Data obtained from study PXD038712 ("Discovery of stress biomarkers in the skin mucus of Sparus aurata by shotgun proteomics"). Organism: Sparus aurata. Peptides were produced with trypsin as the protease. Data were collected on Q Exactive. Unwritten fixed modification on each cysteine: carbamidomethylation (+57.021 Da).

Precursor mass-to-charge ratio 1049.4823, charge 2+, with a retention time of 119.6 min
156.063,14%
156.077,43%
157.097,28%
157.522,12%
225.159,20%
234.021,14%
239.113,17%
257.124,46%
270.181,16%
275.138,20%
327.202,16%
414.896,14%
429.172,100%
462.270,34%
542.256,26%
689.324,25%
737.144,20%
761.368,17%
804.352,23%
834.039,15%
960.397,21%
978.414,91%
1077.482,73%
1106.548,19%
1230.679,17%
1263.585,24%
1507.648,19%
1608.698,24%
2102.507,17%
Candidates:
1) GVLGYTEDSVVSSDFIGDTH (0.99)
PTMs: none
Elemental formula: C91H136N22O35
Calculated mass: 2096.9538 Da
Precursor error: -1.8 ppm
Intensity explained: 72%
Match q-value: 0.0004
Protein's organism: Sparus aurata
Precursor neutral mass: 2096.950 Da
Cleavage: one end was not made by the enzyme
Residues the ladder does not order: G1-V2, E7-D8, S9-V10, G17-D18
What each peak is:
156.077	y1+
257.124	y2+
429.172	y4+
542.256	y5+
689.324	y6+
804.352	y7+
978.414	y9+
1077.482	y10+
1263.585	y12+
1507.648	y14+
1608.698	y15+
157.097	b2+
270.181	b3+
327.202	b4+
239.113	y2-H2O+
960.397	y9-H2O+